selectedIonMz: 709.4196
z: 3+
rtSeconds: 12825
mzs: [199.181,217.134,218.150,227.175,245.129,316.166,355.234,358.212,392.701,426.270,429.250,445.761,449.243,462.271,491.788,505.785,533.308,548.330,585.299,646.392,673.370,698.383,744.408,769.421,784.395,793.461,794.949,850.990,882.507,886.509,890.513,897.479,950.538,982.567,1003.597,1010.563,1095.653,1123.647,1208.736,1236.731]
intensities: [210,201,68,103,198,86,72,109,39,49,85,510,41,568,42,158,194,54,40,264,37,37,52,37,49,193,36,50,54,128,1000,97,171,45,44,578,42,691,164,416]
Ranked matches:
- LLQAIARDEIIPFLAPFAK, 0.99
Chemical formula: C102H164N24O25; Mass error: +3.3 ppm; Protein match: Kazachoc, isoform G (kcc, A0A0B4LGD3); Protein positions: 489-507; Protein's organism: Drosophila melanogaster; Neutral mass: 2125.237 Da
Annotated peaks:
a2: 199.181
internal PF-28: 217.134
y2: 218.150
b2: 227.175
internal PF: 245.129
internal APF: 316.166
b3: 355.234
internal IPF: 358.212
b4: 426.270
internal PFLA: 429.250
y8^2: 445.761
y4: 462.271
b9^2: 505.785
y5: 533.308
y6: 646.392
internal PFLAPF: 673.370
y7: 793.461
y15^2: 850.990
y16^2: 886.509
y8: 890.513
y17^2: 950.538
a9: 982.567
y9: 1003.597
b9: 1010.563
a10: 1095.653
b10: 1123.647
a11: 1208.736
b11: 1236.731

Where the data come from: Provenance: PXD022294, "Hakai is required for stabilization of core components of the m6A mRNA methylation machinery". Species of origin: Drosophila melanogaster. The sample: strain: S2R+; material: cells; genotype: control knockdown (lacZ dsRNA). Protein digestion was performed with trypsin. Instrument: Q Exactive Plus; fragmentation: HCD.